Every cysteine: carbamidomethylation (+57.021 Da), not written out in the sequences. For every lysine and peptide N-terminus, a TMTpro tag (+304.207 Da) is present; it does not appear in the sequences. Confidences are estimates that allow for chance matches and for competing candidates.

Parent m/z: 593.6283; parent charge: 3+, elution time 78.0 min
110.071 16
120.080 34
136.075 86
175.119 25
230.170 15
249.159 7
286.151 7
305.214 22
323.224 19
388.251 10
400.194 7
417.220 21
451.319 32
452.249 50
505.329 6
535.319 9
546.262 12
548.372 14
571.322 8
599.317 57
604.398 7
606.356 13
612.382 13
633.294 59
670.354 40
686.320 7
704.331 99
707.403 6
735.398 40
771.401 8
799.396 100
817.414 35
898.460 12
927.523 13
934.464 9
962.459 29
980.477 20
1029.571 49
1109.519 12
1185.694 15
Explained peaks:
ion	m/z
y1 +R	175.119
y3 +NQ	417.220
y4 +E	546.262
y5 +S	633.294
y6 +A	704.331
y7 +L	817.414
y8 +Y	980.477
y9 +E	1109.519
b1 +M(ox)	452.249
b2 +F	599.317
b3 +A	670.354
b4 +E	799.396
b5 +Y	962.459
y2-NH3	286.151
y3-NH3	400.194
y6-H2O	686.320
b2-CH4SO	535.319
b3-CH4SO	606.356
b4-CH4SO	735.398
b5-CH4SO	898.460
a2	571.322
a4	771.401
a5	934.464
imm(F)	120.080
imm(Y)	136.075
intact tag	305.214
Rank 1: M(ox)FAEYLASENQR
Probability correct: 0.99
Mods: oxidation on M1 | Chemical formula: C71[13C]7H120N18[15N]2O25S | Monoisotopic mass: 1777.8630 Da | Precursor mass error: +0.1 ppm | Explained intensity: 79% | Bond coverage: 10 of 11 | Source protein: Coatomer subunit epsilon (Cope, O89079) | Position in protein: 86-97 | Protein's organism: Mus musculus | Precursor neutral mass: 1777.863 Da | Order not shown by the fragments: N10-Q11

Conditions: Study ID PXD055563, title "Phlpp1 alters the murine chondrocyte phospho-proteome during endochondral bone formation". The sample was obtained from Mus musculus. Recorded for this sample: material: chondrocytes; extract: total protein (unenriched); fraction: 01. The peptides result from digestion with trypsin. MS/MS acquired on Orbitrap Fusion Lumos.